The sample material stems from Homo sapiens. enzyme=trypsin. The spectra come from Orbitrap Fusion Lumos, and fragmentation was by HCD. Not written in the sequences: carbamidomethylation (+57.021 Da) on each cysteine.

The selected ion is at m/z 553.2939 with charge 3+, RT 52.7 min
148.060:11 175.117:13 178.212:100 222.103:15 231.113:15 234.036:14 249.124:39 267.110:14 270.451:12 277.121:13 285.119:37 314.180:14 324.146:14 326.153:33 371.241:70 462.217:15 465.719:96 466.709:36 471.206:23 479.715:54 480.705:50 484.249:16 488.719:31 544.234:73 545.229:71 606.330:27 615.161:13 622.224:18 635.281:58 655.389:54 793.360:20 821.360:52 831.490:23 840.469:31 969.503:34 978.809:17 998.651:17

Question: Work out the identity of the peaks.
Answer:
y1	175.117
y3	371.241
y6	655.389
y8	840.469
y9	969.503
y10^2	606.330
b2	277.121
a2	249.124

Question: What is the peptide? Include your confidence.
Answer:
- EFVAK(+114.04)EGQGNLPVR (very strong)

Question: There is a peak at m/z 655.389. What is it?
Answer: The ion y6 accounts for m/z 655.389: the last 6 residues (GNLPVR), charge 1+.